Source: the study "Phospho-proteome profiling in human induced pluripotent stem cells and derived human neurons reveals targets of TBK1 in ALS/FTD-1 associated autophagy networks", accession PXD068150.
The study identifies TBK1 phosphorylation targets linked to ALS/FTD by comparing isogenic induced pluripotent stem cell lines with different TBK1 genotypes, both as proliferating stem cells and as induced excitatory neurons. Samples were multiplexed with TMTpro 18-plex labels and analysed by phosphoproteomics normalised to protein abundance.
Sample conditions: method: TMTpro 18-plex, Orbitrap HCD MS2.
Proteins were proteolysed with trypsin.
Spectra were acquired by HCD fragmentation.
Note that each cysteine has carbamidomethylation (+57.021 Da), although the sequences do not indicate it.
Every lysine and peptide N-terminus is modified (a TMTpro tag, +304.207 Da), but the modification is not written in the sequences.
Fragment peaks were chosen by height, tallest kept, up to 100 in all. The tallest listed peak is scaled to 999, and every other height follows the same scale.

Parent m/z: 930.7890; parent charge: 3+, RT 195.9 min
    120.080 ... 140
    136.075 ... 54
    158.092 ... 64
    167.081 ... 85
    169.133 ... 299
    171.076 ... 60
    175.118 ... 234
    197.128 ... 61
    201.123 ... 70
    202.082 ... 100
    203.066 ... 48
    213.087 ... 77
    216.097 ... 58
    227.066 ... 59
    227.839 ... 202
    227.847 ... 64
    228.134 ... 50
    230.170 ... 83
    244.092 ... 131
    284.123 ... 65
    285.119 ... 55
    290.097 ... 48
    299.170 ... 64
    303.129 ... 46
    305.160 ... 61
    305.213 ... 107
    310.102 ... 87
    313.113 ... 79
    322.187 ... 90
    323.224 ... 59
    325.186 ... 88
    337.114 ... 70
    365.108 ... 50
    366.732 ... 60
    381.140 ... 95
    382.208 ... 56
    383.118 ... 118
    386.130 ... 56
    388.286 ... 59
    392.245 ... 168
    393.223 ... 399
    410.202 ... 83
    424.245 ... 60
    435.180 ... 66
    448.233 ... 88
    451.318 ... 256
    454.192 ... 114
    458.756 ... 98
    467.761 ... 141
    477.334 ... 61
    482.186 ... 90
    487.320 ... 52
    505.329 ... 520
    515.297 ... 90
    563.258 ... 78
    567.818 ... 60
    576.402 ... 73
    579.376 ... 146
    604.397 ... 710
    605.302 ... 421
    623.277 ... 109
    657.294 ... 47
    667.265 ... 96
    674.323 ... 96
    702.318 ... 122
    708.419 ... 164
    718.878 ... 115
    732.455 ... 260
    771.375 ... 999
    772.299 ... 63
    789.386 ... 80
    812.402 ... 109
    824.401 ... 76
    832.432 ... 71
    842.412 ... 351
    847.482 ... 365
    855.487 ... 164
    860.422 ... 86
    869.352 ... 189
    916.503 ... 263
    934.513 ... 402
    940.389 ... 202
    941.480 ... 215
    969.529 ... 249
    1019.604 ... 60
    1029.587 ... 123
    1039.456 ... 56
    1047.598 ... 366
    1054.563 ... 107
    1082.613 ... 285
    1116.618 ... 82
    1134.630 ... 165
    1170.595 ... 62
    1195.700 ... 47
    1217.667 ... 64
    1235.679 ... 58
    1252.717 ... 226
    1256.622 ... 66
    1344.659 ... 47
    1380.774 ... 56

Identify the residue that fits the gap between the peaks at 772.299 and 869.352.
The interval measures 97.053 and matches proline (P), residue mass 97.053.

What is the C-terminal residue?
The residue is arginine (R).

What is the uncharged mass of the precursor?
With 1.00728 as the proton mass, (m/z − 1.00728) × 3 = 2789.345 Da.

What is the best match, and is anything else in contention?
SLVQDSLSTNSSDLVAPS(ph)PDAFR, probability 99%

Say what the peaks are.
* 120.080 = imm. F
* 158.092 = y1-NH3+
* 175.118 = y1+
* 201.123 = SL internal
* 202.082 = NS internal
* 203.066 = DS internal
* 213.087 = PD internal
* 216.097 = TN internal
* 228.134 = VQ internal
* 244.092 = QD internal
* 284.123 = PDA internal
* 285.119 = STN-H2O internal
* 290.097 = SSD internal
* 303.129 = STN internal
* 305.160 = y2-NH3+
* 305.213 = intact tag
* 322.187 = y2+
* 392.245 = b1+
* 393.223 = y3+
* 435.180 = y7++
* 477.334 = a2+
* 487.320 = b2-H2O+
* 505.329 = b2+
* 576.402 = a3+
* 604.397 = b3+
* 605.302 = y5+
* 674.323 = y6-H3PO4+
* 732.455 = b4+
* 771.375 = y7-H3PO4+
* 772.299 = y6+
* 842.412 = y8-H3PO4+
* 847.482 = b5+
* 869.352 = y7+
* 916.503 = b6-H2O+
* 934.513 = b6+
* 940.389 = y8+
* 941.480 = y9-H3PO4+
* 1019.604 = a7+
* 1029.587 = b7-H2O+
* 1039.456 = y9+
* 1047.598 = b7+
* 1054.563 = y10-H3PO4+
* 1116.618 = b8-H2O+
* 1134.630 = b8+
* 1217.667 = b9-H2O+
* 1235.679 = b9+
* 1256.622 = y12-H3PO4+